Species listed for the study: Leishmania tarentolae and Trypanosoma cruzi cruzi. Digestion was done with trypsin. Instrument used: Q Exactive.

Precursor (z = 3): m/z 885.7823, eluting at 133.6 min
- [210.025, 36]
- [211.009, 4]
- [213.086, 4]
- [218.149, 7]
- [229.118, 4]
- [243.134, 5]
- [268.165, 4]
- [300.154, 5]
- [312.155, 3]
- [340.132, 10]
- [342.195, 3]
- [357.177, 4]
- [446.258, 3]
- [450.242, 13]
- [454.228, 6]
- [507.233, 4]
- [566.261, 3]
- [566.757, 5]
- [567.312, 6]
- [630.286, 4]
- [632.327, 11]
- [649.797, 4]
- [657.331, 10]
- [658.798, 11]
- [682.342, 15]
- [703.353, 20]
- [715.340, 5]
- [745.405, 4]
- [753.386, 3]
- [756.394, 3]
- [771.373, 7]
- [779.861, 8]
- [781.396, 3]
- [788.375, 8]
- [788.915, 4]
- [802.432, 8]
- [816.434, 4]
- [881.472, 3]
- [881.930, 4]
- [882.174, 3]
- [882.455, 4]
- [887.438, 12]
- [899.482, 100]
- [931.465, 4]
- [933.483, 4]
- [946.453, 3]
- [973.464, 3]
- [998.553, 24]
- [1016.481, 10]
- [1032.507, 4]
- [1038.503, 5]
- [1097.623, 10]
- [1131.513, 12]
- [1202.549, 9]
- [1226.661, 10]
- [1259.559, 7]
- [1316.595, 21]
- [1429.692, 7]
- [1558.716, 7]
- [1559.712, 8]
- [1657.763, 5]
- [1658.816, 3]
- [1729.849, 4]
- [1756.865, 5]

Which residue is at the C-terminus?
Lysine, symbol K.

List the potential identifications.
ANRISDMVEDAGGLEVVPGLGELDAK
Confidence: firm, 99%

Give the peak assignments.
218.149 [y2], 229.118 [VE internal], 243.134 [LE internal], 268.165 [PGL internal], 300.154 [GLE internal], 342.195 [b3], 357.177 [GGLE internal], 446.258 [y4], 450.242 [y9^2], 454.228 [PGLGE internal], 566.261 [b10^2], 567.312 [PGLGEL internal], 630.286 [b12^2], 632.327 [y6], 649.797 [b13-H2O^2], 657.331 [b6], 658.798 [b13^2], 715.340 [b14^2], 745.405 [y7], 779.861 [b15^2], 788.375 [b7], 802.432 [y8], 881.472 [y9-H2O], 882.455 [y9-NH3], 887.438 [b8], 899.482 [y9], 998.553 [y10], 1016.481 [b9], 1032.507 [b21-NH3^2], 1097.623 [y11], 1131.513 [b10], 1202.549 [b11], 1226.661 [y12], 1259.559 [b12], 1316.595 [b13], 1429.692 [b14], 1558.716 [b15], 1559.712 [b15 iso1], 1657.763 [b16], 1756.865 [b17]